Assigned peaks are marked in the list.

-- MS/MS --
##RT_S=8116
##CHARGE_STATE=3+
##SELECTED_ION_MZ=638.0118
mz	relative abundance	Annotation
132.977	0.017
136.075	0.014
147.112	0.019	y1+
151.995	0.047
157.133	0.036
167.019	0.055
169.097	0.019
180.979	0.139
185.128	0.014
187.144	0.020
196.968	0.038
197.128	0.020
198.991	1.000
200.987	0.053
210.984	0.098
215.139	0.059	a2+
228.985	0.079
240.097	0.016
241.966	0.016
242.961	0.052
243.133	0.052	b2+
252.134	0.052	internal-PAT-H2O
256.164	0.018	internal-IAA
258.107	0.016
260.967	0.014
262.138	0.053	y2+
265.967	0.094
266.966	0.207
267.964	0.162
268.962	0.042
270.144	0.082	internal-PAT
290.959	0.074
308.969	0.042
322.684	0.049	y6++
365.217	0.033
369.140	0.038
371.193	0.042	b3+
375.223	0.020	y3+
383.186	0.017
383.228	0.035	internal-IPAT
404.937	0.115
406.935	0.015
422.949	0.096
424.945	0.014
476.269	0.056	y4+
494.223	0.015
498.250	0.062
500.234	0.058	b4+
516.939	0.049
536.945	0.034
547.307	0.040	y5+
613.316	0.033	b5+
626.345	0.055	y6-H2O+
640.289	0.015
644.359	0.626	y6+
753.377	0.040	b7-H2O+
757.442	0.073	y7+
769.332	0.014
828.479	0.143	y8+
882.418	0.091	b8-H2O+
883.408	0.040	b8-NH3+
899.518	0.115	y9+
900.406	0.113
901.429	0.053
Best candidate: IEQELGTEIAAIPATIDK
Probability correct: 99%
Also possible: none in contention
Modifications: none
Intensity explained: 38%
Backbone bonds with an ion: 13 of 17
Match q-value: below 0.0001
Source protein: ATP-dependent RNA helicase DHH1 (DHH1, P39517)
Residues the ladder does not order: I1-E2, G6-I9

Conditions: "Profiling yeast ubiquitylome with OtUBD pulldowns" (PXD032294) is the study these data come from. Organism: Saccharomyces cerevisiae. Conditions of this sample: material: whole cell lysate, affinity pulldown eluate; medium: YPD; time: mid-exponential phase. Proteolysis was carried out with trypsin. Note that the instrument was Q Exactive.